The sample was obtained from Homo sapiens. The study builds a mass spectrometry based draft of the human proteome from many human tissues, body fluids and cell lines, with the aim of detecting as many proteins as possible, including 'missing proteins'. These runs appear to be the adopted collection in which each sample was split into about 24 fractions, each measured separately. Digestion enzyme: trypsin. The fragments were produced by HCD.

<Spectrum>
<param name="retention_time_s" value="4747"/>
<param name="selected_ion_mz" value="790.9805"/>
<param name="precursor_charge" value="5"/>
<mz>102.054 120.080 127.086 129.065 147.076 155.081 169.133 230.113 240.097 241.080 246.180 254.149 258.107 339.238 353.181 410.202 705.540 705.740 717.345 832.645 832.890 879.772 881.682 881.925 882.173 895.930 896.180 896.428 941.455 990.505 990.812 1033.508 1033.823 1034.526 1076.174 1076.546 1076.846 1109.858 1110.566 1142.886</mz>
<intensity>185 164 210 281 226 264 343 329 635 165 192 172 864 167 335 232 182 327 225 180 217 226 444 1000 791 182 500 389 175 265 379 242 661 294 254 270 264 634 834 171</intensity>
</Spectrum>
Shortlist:
1. EQLGPVTQEFWDNLEKETEGLRQEM(ox)SKDLEEVK (prob. 60%)
Annotated peaks:
- a1, 102.054
- F immonium, 120.080
- a2, 230.113
- b2-H2O, 240.097
- b2-NH3, 241.080
- y2, 246.180
- GPV internal, 254.149
- b2, 258.107
- b3-H2O, 353.181
- b4-H2O, 410.202
- y23^3+, 941.455
- y26^3+, 1076.174
- y27^3+, 1109.858
- y28^3+, 1142.886